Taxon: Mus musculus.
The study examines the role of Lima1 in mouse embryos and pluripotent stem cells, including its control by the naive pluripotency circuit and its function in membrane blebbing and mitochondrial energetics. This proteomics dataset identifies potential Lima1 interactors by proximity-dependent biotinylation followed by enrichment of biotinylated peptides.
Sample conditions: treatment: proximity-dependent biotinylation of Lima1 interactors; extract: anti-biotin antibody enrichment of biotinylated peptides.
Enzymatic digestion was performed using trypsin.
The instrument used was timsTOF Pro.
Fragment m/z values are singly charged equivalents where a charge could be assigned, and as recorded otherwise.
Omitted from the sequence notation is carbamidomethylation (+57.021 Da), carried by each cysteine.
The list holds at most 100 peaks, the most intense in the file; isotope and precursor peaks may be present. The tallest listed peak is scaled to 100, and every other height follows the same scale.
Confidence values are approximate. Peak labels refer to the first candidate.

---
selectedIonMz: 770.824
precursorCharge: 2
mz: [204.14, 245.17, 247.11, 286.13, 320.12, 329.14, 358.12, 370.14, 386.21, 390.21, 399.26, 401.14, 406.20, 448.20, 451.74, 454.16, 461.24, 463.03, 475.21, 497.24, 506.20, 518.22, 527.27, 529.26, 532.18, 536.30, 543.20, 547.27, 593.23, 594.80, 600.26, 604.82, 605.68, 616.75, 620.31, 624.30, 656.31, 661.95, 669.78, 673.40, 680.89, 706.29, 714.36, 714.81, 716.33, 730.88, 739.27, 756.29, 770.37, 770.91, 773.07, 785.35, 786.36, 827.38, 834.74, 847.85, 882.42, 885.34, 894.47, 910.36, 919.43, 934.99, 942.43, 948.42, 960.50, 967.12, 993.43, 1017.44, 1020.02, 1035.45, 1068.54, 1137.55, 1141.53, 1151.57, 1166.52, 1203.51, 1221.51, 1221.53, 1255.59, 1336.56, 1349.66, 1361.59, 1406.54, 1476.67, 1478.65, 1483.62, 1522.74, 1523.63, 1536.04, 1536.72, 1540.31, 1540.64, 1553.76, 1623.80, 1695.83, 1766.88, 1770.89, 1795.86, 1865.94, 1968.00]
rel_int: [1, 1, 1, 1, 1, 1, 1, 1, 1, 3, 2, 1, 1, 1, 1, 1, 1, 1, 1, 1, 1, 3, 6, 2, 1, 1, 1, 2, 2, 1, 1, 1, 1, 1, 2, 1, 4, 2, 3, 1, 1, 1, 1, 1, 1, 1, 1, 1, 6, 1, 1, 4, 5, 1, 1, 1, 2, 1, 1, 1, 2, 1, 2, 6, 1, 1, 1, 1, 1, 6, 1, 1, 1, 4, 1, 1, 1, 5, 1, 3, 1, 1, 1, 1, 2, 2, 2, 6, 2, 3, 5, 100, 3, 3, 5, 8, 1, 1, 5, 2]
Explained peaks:
y4: 390.21
y5: 527.27
y6: 656.31
y7: 785.35
y8: 948.42
y9: 1035.45
y9++: 518.22
y10: 1221.53
y11: 1336.56
y12: 1483.62
b3: 320.12
b4: 506.20
b5: 593.23
b6: 756.29
b7: 885.34
y9-H2O: 1017.44
y10-H2O: 1203.51
precursor: 1540.64
Peptide call: GFDWSYEEHGSAR (very high, 99%)
Molecular formula: C68H89N19O23
Calculated monoisotopic mass: 1539.6379 Da
Cleavages seen: 9 of 12
Protein's organism: Mus musculus
Measured neutral mass: 1539.633 Da